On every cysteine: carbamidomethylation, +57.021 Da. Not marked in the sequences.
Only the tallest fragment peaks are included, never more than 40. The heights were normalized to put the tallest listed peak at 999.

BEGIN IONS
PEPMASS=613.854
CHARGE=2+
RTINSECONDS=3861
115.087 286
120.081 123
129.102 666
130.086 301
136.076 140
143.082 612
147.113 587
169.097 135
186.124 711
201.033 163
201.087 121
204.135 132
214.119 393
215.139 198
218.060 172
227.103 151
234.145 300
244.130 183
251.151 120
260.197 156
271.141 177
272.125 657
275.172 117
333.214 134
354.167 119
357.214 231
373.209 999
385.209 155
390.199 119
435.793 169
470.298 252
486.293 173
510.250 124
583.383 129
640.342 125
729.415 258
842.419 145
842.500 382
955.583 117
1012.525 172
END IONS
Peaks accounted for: 373.21: y3, 129.10: y1-H2O, 272.13: b3, 143.08: b2, 147.11: y1, 842.50: y7, 130.09: y1-NH3, 115.09: a2, 729.42: y6, 470.30: int. ILDK, 357.21: a4, 244.13: a3, 486.29: y4, 385.21: b4, 227.10: int. PE, 201.09: int. AE, 955.58: y8
Best candidate: AAEILDKLPEK
Chance of being right: 0.99
Molecular formula: C55H95N13O18 | Monoisotopic mass: 1225.6918 Da | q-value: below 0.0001 | From protein: LytR/CpsA/Psr regulator C-terminal domain-containing protein (HMPREF0397_1146, D5RD61) | Residues whose order the peaks leave open: D6-K7, P9-E10
Probable second peptide in the scan: NVGIMAHIDAGK [z=2] - 204.14: y2, 214.12: b2, 271.14: b3, 275.17: y3, 390.20: y4, 640.34: y6, 842.42: y8, 1012.53: y10

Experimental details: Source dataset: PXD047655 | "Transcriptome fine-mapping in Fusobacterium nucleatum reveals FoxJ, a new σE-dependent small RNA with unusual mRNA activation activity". Taxonomy: Fusobacterium nucleatum subsp. nucleatum ATCC 23726. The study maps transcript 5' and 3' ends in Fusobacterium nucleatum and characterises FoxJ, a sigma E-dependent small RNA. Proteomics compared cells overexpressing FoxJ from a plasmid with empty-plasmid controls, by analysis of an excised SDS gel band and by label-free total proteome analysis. Experimental condition: strain: ATCC 23726; material: cells; genome: NZ_CP028109.1. The peptides result from digestion with trypsin. Mass spectrometer Orbitrap Fusion, fragmentation HCD.